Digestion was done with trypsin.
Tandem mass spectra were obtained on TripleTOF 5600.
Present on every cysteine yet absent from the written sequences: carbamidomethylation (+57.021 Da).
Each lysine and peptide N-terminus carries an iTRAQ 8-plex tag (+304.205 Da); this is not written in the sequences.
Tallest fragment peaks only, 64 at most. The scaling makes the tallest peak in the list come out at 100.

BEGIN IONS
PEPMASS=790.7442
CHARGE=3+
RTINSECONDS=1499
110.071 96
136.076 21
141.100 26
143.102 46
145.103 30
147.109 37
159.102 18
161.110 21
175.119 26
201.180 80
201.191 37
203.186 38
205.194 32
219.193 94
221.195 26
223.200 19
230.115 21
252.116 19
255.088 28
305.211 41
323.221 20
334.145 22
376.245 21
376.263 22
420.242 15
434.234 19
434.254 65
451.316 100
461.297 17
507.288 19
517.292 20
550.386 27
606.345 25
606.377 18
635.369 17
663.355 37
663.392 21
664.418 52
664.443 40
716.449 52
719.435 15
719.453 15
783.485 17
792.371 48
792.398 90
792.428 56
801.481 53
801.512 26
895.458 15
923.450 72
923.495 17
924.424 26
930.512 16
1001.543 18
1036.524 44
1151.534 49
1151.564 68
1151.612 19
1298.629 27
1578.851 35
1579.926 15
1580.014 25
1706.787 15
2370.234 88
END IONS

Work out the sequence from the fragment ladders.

A precursor at m/z 790.7442 with charge 3+ means a neutral mass of 2369.211 Da.

y ions in order from the C-terminus, measured from water plus a proton (19.018):
y1 451.316: +432.298 = K(+304.21)
y2 550.386: +99.070 = V
y3 664.418: +114.032 = N
y4 801.481: +137.063 = H
The gap from the last y ion to the whole peptide (MH+) is 1568.74, which corresponds to a stretch that the mass alone does not identify

b series, N-terminal end first, starting from the mass of a proton (1.007):
b1 434.254: +433.247 = E with the terminal +304.21
b3 663.355: +229.101 = maybe Q + T; order not shown
b4 792.398: +129.043 = E
b5 923.450: +131.052 = M
b6 1036.524: +113.074 = L/I
b7 1151.564: +115.040 = D
b8 1298.629: +147.065 = F
b 1706.787: +408.158 = a stretch that the mass alone does not identify
The last b ion falls 645.42 short of MH+ minus water, which corresponds to a stretch that the mass alone does not identify

From b 1298.629, y 801.481 and the neutral mass: 271.12 = maybe D + R; order not shown

So far the sequence reads E[229.101 Da]EMLDF[271.12 Da]HNVK, with masses in place of the unread parts. Any L could be I.

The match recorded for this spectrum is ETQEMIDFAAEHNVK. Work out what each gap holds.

- TQ: calculated 229.106, observed 229.101
- AAE: calculated 271.117, observed 271.12
Its calculated mass is 2369.215 Da, and the precursor gives 2369.211.

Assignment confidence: confident, 99%
Peaks accounted for: imm H (110.071), tag ion (305.211), b1 (434.254), y1 (451.316), b2-H2O (517.292), y2 (550.386), a3 (635.369), b3 (663.355), y3 (664.418), b4 (792.398), y4 (801.481), b5 (923.450), b6 (1036.524), b7 (1151.564), b8 (1298.629), y11 (1578.851), b12 (1706.787)